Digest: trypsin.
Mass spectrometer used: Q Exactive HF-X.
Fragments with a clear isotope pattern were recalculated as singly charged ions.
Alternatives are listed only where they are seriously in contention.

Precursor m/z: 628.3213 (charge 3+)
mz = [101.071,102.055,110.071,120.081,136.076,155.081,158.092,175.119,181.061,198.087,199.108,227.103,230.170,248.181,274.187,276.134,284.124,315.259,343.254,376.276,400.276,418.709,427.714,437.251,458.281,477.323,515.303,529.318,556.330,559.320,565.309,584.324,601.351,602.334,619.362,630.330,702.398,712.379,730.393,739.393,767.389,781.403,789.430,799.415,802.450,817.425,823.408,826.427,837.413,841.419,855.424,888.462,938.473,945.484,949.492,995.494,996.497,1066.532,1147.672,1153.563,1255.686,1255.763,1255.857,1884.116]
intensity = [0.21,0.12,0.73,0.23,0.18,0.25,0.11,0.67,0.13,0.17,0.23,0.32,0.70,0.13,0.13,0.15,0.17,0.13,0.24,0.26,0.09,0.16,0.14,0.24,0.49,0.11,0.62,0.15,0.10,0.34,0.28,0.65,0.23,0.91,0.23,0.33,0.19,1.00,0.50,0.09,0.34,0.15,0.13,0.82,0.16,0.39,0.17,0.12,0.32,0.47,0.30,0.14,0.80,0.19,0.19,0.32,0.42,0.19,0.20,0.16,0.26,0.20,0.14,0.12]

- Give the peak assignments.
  [(101.071, "immonium Q"), (102.055, "immonium E"), (120.081, "immonium F"), (136.076, "immonium Y"), (155.081, "internal GP"), (158.092, "y1-NH3"), (175.119, "y1"), (199.108, "internal PE-CO"), (227.103, "internal PE"), (230.170, "intact tag"), (274.187, "y2"), (276.134, "internal FQ"), (284.124, "internal GPE"), (315.259, "a1"), (343.254, "b1"), (437.251, "y3"), (458.281, "b2"), (515.303, "b3"), (565.309, "y4"), (584.324, "b4-H2O"), (602.334, "b4"), (702.398, "a5"), (712.379, "y5"), (730.393, "b5"), (789.430, "a6"), (799.415, "b6-H2O"), (817.425, "b6"), (823.408, "y6-H2O"), (841.419, "y6"), (888.462, "b7"), (938.473, "y7"), (945.484, "b8"), (995.494, "y8"), (1066.532, "y9"), (1153.563, "y10")]

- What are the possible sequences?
  (tmt)-IDGSQSAGPEFQYVR (confidence 0.99)

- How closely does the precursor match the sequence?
  Error in ppm: -0.2 (calculated m/z 628.3214).

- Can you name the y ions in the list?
  y1, y2, y3, y4, y5, y6, y7, y8, y9 and y10.

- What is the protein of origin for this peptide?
  Collagen alpha-3(VI) chain (COL6A3, P12111), residues 1238 to 1252.